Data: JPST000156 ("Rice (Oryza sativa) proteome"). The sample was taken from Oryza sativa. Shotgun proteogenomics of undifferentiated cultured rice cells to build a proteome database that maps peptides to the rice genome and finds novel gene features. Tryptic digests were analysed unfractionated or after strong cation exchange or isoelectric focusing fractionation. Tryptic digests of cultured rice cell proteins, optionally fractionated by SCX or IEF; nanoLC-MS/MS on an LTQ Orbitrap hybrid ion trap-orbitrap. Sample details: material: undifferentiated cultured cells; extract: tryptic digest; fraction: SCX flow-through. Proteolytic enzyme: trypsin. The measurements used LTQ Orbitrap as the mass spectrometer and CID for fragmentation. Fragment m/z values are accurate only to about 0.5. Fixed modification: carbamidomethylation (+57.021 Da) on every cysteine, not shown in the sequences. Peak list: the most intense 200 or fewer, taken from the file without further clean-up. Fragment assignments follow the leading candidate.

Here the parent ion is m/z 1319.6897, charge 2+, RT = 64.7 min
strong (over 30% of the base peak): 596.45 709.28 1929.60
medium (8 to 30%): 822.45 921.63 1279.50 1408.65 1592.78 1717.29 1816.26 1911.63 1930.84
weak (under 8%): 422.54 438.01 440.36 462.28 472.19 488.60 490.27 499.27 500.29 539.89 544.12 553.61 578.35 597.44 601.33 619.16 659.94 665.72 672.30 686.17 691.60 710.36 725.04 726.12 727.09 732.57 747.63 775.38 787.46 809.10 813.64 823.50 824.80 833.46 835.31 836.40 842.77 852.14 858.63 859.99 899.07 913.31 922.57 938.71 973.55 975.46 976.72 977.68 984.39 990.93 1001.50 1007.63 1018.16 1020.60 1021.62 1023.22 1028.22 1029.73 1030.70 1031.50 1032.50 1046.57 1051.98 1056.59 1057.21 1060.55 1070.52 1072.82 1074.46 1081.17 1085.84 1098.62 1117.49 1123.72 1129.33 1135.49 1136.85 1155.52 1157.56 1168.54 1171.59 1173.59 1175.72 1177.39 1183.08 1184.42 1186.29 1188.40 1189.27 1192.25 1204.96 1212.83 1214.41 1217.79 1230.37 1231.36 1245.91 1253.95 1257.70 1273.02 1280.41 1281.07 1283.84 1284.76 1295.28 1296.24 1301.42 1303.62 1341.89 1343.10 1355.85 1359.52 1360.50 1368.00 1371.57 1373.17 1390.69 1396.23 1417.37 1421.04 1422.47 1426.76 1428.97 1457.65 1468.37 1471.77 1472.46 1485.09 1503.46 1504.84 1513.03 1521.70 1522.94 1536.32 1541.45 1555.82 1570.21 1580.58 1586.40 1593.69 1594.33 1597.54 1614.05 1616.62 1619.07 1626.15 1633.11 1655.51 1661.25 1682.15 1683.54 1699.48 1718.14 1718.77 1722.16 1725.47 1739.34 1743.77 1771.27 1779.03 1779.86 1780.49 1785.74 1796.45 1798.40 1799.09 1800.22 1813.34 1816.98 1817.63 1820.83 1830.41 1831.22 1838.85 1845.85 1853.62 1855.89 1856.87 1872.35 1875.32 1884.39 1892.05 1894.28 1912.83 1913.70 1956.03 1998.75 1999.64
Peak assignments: y6 596.45; y7 +I 709.28; y8 +I 822.45; y9 +V 921.63; y10 +V 1020.60; y11 +D 1135.49; y13 +GS 1279.50; y14 +E 1408.65; y15 +L 1521.70; y16 +A 1592.78; y18 +GE 1779.03; y19 +L 1892.05; b12 1230.37; b13 +E 1359.52; b15 +GS 1503.46; b18 +DVV 1816.98; b19 +I 1929.60; b10-H2O 1028.22; b17-H2O 1699.48; b19-H2O 1911.63; y6 isotope 597.44; y7 isotope 710.36; y8 isotope 823.50; y9 isotope 922.57; y10 isotope 1021.62; b12 isotope 1231.36; y13 isotope 1280.41; b13 isotope 1360.50; y16 isotope 1593.69; y18 isotope 1779.86
Peptide call: GFVGEEQLGEALEGSDVVIIPAGVPR (prob. 0.99)
Molecular formula: C117H188N30O39
Precursor mass error: -0.1 ppm
Explained intensity: 60%
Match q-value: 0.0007
Protein match: Malate dehydrogenase (Os05g0574400, Q65XJ3)
Neutral mass: 2637.365 Da
Order not shown by the fragments: G1-Q7, G9-E10, G14-S15, P21-R26